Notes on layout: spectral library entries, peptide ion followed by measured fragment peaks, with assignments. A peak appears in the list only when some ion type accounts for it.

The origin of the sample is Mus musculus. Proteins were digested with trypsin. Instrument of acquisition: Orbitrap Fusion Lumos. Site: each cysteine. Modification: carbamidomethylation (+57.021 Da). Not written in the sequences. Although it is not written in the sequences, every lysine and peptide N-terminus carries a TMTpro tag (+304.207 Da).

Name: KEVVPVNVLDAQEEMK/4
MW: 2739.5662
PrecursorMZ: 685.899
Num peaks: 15
305.214 9 whole tag
311.171 11 int(PVN)
451.319 41 y1
582.360 14 y2
711.402 12 y3
840.443 8 y4
866.558 8 b2
965.626 27 b3
1036.699 6 a4
1064.695 100 b4
1161.748 7 b5
1260.815 30 b6
1374.858 69 b7
1473.927 23 b8
1702.035 7 b10
P(correct): 99%

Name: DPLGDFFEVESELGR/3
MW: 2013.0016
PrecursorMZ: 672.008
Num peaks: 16
120.081 100 imm. F
175.119 21 y1
277.118 10 int(FE)
305.214 14 whole tag
345.224 12 y3
420.241 44 b1
517.294 28 b2
561.299 31 y5
630.378 13 b3
690.342 34 y6
789.410 35 y7
802.426 90 b5
900.440 11 y8-H2O
918.452 33 y8
949.494 29 b6
1065.520 23 y9
P(correct): 99%

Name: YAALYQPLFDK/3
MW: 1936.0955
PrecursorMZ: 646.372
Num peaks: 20
120.081 15 imm. F
136.076 69 imm. Y
183.149 27 int(PL-CO)
211.144 14 int(PL)
292.129 11 int(YQ)
305.214 22 whole tag
451.320 84 y1
468.278 15 b1
539.315 30 b2
566.347 35 y2
582.358 9 a3
610.352 93 b3
695.441 11 a4
713.415 45 y3
723.435 100 b4
826.498 11 y4
858.504 6 a5
886.498 25 b5
923.551 30 y5
1014.556 17 b6
P(correct): 99%